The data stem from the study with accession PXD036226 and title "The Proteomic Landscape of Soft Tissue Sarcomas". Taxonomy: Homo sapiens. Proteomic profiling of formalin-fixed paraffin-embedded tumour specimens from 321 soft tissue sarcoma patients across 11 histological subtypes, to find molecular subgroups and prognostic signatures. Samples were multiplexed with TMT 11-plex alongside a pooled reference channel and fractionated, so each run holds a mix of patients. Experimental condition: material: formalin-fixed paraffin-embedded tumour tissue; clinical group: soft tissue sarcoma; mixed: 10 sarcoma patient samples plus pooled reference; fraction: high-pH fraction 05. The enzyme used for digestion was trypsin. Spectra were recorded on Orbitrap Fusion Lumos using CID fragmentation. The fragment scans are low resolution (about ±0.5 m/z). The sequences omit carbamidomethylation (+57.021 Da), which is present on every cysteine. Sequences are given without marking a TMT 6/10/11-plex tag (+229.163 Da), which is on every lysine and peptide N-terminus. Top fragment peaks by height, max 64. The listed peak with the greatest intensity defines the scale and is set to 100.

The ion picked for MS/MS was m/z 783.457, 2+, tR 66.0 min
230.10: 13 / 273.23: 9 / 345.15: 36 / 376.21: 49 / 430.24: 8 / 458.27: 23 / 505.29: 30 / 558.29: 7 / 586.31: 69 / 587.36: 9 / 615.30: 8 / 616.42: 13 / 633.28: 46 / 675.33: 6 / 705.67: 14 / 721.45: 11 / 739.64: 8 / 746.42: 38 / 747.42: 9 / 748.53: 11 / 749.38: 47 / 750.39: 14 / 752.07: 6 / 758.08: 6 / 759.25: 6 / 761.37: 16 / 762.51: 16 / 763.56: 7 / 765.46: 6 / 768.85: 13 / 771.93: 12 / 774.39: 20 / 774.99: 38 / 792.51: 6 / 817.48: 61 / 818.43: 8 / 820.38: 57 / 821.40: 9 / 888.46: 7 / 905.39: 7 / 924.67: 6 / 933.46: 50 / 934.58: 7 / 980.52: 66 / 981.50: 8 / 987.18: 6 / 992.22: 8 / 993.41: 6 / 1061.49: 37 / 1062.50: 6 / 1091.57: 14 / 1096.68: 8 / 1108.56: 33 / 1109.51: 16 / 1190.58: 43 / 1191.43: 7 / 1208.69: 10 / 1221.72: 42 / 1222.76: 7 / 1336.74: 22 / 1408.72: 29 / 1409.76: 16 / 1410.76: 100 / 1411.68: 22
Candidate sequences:
- DLQYALQEK, probability 0.99
Mods: only the fixed ones
Calculated mass: 1564.8867 Da
Explained intensity: 67%
Backbone bonds with an ion: 8 of 8
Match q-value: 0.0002
Protein match: Isoform Beta of cGMP-dependent protein kinase 1 (PRKG1, Q13976-2)
Location: 6-14
Organism: Homo sapiens
Precursor neutral mass: 1564.899 Da
Residues the ladder does not order: none
Labelled peaks: 586.31 (b3) | 980.52 (y6) | 817.48 (y5) | 820.38 (b5) | 933.46 (b6) | 376.21 (y1) | 749.38 (b4) | 633.28 (y3) | 1190.58 (b8) | 1221.72 (y8) | 746.42 (y4) | 1061.49 (b7) | 345.15 (b1) | 1108.56 (y7) | 505.29 (y2) | 458.27 (b2) | 774.39 (prec-H2O²⁺) | 1109.51 (y7 isotope) | 750.39 (b4 isotope) | 1091.57 (y7-NH3) | 587.36 (b3 isotope) | 821.40 (b5 isotope) | 747.42 (y4 isotope) | 430.24 (a2) | 981.50 (y6 isotope) | 615.30 (y3-H2O) | 818.43 (y5 isotope) | 558.29 (a3) | 934.58 (b6 isotope) | 1191.43 (b8 isotope) | 905.39 (a6) | 1222.76 (y8 isotope) | 792.51 (a5) | 1062.50 (b7 isotope)